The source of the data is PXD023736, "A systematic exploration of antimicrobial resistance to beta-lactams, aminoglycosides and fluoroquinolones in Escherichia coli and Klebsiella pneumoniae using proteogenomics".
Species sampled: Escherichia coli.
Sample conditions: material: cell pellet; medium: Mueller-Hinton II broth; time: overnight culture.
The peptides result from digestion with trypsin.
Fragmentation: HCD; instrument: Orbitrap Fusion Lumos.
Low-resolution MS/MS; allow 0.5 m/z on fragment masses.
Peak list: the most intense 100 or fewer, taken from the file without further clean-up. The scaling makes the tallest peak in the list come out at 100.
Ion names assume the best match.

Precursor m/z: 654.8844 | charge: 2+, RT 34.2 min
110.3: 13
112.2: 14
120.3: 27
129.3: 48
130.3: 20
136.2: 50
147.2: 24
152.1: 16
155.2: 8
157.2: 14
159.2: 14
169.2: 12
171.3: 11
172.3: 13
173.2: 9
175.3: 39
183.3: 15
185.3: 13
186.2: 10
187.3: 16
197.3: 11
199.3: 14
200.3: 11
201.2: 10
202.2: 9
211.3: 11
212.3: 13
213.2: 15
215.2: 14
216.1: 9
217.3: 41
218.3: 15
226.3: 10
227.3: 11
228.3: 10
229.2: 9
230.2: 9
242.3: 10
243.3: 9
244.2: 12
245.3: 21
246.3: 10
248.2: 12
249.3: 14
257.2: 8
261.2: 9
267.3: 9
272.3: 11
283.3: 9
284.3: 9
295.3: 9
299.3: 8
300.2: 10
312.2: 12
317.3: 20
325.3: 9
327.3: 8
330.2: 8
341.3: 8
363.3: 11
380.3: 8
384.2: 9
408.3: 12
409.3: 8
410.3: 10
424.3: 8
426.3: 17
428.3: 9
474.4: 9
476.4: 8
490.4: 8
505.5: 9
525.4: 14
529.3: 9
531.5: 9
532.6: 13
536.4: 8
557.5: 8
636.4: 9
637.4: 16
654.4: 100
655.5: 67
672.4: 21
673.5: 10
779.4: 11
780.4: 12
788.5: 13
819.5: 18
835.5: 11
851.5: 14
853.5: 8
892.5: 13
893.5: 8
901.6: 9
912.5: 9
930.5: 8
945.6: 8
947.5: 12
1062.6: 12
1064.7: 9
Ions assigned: 147.2 y1; 474.4 y4; 788.5 y7; 901.6 y8; 1064.7 y9; 245.3 b2; 408.3 b3; 636.4 b5; 835.5 b7; 242.3 y2-H2O; 217.3 a2; 380.3 a3; 136.2 imm Y
Proposed peptide: MLYIDKATILK, probability 99%
Modifications: none | Formula: C61H105N13O16S | Calculated monoisotopic mass: 1307.7523 Da | Explained intensity: 16% | Cleavages seen: 6 of 10 | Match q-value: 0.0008 | Source protein: Protein HdeD (hdeD, P0AET6) | Protein's organism: Escherichia coli